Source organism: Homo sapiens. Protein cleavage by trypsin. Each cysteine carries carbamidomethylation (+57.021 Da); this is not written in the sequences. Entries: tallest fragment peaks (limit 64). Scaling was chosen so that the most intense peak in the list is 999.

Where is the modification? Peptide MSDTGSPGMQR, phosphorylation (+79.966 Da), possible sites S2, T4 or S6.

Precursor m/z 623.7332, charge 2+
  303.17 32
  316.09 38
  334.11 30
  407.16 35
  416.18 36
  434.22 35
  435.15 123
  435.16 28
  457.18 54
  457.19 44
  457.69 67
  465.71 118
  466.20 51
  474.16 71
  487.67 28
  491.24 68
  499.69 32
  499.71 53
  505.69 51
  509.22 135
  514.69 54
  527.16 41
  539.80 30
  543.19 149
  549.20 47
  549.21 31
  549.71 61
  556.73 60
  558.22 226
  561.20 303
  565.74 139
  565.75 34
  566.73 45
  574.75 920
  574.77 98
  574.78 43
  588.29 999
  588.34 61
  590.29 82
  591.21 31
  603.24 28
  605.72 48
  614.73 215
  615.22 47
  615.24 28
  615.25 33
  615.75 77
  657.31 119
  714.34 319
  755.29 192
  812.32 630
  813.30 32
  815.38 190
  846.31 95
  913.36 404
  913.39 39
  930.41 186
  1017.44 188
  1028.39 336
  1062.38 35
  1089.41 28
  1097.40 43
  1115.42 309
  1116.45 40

The position is S6, as in MSDTGS(+79.97)PGMQR. With the modification on S6 there is a fit to b4 at 435.15, y6 at 755.29 and y7 at 812.32; with it on T4 there is not. Judged by y7 at 812.32, y8 at 913.36 and y9 at 1028.39, the fit is to S6 and not to S2.

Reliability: 99%
Ion assignments:
- 303.17: y2
- 316.09: b3-H2O
- 334.11: b3
- 407.16: a4
- 434.22: y3
- 435.15: b4
- 457.19: y8++
- 465.71: y9-H3PO4++
- 474.16: b5-H2O
- 491.24: y4
- 505.69: y9-H2O++
- 509.22: y10-H3PO4++
- 514.69: y9++
- 549.20: y10-H2O++
- 549.71: y10-NH3++
- 558.22: y10++
- 561.20: b6-H3PO4
- 574.75: prec-H3PO4++
- 588.29: y5
- 614.73: prec-H2O++
- 615.22: prec-NH3++
- 657.31: y6-H3PO4
- 714.34: y7-H3PO4
- 755.29: y6
- 812.32: y7
- 815.38: y8-H3PO4
- 846.31: b9-H3PO4
- 913.36: y8
- 930.41: y9-H3PO4
- 1017.44: y10-H3PO4
- 1028.39: y9
- 1097.40: y10-H2O
- 1115.42: y10